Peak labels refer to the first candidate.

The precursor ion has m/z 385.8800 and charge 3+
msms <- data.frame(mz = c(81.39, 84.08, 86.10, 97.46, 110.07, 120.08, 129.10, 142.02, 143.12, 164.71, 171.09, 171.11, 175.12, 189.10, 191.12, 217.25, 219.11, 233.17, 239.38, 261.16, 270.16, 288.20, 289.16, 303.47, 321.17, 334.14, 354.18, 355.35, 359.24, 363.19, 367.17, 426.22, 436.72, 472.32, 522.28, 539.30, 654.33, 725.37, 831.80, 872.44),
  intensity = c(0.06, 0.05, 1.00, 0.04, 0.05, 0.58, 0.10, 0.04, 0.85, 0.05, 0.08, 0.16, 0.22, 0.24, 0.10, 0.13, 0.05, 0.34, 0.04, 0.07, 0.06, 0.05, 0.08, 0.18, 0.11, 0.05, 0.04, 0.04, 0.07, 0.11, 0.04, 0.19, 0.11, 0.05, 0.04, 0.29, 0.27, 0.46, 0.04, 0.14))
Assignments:
86.10,imm(L/I)
110.07,imm(H)
120.08,imm(F)
143.12,a2
171.11,b2
175.12,y1
191.12,FA-CO internal
219.11,FA internal
233.17,LF-CO internal
261.16,LF internal
270.16,y4 2+
289.16,y2
354.18,y6-H2O 2+
363.19,y6 2+
426.22,y3
436.72,y7 2+
522.28,y4-NH3
539.30,y4
654.33,y5
725.37,y6
872.44,y7
Potential peptides: {"GILFADLHNR": 0.99}
Formula: C52H82N16O14; Calculated monoisotopic mass: 1154.6196 Da; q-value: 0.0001; Observed mass: 1154.618 Da; Residues the ladder does not order: G1-I2

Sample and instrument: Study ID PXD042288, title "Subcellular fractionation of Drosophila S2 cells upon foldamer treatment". Taxonomy: Drosophila melanogaster. Cells were separated with a subcellular protein fractionation kit with an adapted MNase step, then digested by iST with SP3. Peptides were run on nanoLC C18 with a 50-min gradient and DDA on a Q Exactive HF or Orbitrap Exploris 480. Experimental condition: material: cultured cells; medium: Schneider's Drosophila medium; time: 48 h. Proteolysis was carried out with trypsin. Acquisition: HCD on Q Exactive HF.